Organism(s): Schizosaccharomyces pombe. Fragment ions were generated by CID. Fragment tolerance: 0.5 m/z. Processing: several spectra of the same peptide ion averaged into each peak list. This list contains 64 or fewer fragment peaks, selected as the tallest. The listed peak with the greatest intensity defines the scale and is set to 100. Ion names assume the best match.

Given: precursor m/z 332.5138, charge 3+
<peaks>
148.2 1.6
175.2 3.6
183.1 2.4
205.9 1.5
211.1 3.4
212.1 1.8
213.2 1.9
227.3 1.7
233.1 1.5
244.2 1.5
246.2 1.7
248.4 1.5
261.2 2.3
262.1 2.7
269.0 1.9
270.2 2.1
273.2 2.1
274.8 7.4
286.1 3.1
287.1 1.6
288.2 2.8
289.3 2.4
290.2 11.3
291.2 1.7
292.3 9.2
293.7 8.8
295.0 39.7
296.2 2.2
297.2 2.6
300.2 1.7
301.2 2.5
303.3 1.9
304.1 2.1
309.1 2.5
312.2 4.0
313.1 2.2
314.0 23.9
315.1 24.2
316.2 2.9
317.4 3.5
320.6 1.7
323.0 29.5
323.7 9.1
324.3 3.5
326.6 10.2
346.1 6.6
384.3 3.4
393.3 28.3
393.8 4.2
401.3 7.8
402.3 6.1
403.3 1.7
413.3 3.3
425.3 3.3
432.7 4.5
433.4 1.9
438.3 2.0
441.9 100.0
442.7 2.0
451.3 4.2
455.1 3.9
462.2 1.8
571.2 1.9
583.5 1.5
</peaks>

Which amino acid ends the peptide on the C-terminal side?
Residue: arginine (R).

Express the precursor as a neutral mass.
From (m/z − 1.00728) × 3 we get 994.520 Da.

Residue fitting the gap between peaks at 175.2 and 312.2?
The observed gap, 137.0, agrees with the residue mass of histidine (H), 137.1.

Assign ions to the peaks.
mz,ion
175.2,y1 +R
312.2,y2 +H
425.3,y3 +L
292.3,y5(2+) +SA
393.3,y7(2+) +SD
441.9,y8(2+) +P
295.0,y8(3+)
211.1,b2 +LP
413.3,b4 +SD
270.2,a3
326.6,precursor-H2O(3+)

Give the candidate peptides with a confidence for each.
LPSDSALHR
Match probability: 99%